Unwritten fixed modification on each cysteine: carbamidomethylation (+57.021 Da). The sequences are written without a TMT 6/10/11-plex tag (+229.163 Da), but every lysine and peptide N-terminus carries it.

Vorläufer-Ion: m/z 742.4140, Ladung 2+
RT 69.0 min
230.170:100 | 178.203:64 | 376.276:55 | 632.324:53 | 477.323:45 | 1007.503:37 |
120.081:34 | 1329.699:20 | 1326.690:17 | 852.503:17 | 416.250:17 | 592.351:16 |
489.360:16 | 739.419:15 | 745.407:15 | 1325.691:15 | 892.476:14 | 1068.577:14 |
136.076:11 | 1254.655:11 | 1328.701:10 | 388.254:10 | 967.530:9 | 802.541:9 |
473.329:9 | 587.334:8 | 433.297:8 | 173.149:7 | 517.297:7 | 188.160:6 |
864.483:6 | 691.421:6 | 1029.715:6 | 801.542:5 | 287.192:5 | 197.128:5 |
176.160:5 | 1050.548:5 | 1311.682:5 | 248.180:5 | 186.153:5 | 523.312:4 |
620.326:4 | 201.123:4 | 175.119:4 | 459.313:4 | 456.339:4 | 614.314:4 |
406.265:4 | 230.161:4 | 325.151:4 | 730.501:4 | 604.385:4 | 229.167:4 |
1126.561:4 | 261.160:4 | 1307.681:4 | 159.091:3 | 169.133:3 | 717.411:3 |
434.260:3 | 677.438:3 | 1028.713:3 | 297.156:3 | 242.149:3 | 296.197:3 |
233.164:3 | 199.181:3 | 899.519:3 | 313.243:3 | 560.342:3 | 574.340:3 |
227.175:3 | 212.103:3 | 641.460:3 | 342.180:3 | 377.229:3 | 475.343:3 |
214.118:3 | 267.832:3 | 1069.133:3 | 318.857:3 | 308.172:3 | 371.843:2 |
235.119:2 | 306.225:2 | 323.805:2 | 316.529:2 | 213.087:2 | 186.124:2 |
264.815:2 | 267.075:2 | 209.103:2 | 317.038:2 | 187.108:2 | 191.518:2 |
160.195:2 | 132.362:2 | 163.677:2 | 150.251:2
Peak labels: 120.081 imm F, 159.091 imm W, 230.170 whole tag, 233.164 int(LF-CO), 261.160 int(LF), 376.276 y1, 388.254 a1, 416.250 b1, 459.313 y2-H2O, 477.323 y2, 517.297 b2, 574.340 y3-H2O, 592.351 y3, 614.314 b3-H2O, 632.324 b3, 717.411 a4, 739.419 y4, 745.407 b4, 852.503 y5, 864.483 a5, 892.476 b5, 967.530 y6, 1007.503 b6, 1068.577 y7
Possible peptides:
#1 WTDLFDTK - near certain, 99%
Elemental formula: C64[13C]8H108N12[15N]2O19
Mass error: +0.7 ppm
Share of listed intensity explained: 54%
Protein match: Tripeptidyl-peptidase 2 (Tpp2, Q64514)
Taxon: Mus musculus
Measured neutral mass: 1482.813 Da
Order not fixed by the main ion series: none

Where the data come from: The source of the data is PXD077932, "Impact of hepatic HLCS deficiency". This sample is of Mus musculus origin. Sample details: run type: fraction series; material: liver; genotype: Hlcs floxed; time: 24 h fasted; tmt mix: eGFP-injected control and iCre-injected Hlcs liver knockout; fraction: 11. Enzyme: trypsin. Mass spectrometer Orbitrap Fusion Lumos, fragmentation HCD.